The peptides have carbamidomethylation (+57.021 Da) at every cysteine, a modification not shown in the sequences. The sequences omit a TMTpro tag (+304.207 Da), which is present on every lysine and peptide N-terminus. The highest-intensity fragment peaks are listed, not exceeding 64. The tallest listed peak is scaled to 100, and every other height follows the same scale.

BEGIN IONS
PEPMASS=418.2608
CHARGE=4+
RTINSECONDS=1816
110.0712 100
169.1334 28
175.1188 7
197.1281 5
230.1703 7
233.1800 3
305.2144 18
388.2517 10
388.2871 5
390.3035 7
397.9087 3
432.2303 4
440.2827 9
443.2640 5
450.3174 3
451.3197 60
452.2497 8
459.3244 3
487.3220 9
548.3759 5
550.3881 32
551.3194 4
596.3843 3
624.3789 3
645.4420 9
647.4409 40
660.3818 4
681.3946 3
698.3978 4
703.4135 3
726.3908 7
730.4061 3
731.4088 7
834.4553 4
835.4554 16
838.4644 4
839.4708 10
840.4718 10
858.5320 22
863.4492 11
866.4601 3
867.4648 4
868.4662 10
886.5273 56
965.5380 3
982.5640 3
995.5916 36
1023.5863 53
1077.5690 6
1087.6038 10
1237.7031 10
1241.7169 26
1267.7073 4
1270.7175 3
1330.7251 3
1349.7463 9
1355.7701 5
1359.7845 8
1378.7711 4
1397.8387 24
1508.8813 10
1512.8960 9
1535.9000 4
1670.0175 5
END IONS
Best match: ENRLAIPVK with a sodium ion in place of a proton (+21.982 Da) (unlocalised)
Est. probability: 90%
Not ruled out: none found
Protein match: Ankyrin 1 (Ank1, A0A8I5ZJ94)
Taxon: Rattus norvegicus
Measured neutral mass: 1669.014 Da
Fragment matches:
- y1, 451.32
- y2, 550.39
- y3, 647.44
- b4, 839.47
- b6, 1023.59
- a6, 995.59
- precursor, 1670.02
- cleaved tag, 305.21
- b4+i, 840.47

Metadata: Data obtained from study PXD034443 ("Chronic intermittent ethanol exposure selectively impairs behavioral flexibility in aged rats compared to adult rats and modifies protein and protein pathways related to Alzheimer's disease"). Derived from Rattus norvegicus. Sample conditions: material: hippocampus; time: young adult (8 weeks old at start); tmt mix: ethanol gavage and water gavage rats; fraction: 21. The proteins were cleaved with trypsin. The instrument used was Q Exactive HF.